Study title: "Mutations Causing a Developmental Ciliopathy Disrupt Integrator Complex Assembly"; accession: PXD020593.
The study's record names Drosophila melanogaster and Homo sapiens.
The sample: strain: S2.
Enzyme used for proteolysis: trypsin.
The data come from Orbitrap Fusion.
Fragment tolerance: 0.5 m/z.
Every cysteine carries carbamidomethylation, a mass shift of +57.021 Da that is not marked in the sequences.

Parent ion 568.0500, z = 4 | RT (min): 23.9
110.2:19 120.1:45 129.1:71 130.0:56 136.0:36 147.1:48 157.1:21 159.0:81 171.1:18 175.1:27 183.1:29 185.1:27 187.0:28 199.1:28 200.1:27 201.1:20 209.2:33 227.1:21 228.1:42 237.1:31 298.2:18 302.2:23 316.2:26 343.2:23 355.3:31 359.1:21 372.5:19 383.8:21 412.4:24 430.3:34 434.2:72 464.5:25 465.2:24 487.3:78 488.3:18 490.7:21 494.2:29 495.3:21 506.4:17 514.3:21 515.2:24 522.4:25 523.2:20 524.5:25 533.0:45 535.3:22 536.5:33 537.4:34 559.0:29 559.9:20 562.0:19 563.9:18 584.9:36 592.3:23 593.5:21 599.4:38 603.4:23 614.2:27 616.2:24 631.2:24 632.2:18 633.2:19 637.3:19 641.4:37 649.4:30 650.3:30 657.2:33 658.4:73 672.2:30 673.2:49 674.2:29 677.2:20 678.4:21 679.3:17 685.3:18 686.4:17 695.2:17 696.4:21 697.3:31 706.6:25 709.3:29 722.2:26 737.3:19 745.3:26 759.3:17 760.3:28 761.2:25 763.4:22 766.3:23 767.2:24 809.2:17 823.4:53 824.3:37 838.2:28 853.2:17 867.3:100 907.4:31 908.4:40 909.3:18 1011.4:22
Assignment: HVWAHLDNVWGMGGPLRPVK
Assignment confidence: 99%
Competing matches: n/a
Calculated mass: 2268.1738 Da | Precursor mass error: -1.3 ppm | Bonds covered: 14 of 19 | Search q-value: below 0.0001 | Protein: Programmed cell death protein 4 (Pdcd4, Q9VY91) | Position in protein: 342-361 | Organism: Drosophila melanogaster | Measured neutral mass: 2268.171 Da | Order not fixed by the main ion series: H1-V2, W3-A4, P15-R17, P18-V19
Ion assignments:
147.1 y1
343.2 y3
709.3 y6
355.3 y6++
766.3 y7
823.4 y8
506.4 y10++
599.4 y11++
763.4 y14++
237.1 b2
494.2 b4
631.2 b5
316.2 b5++
430.3 b7++
487.3 b8++
658.4 b11++
129.1 y1-H2O
228.1 y2-H2O
209.2 a2
563.9 precursor-H2O++++
159.0 imm W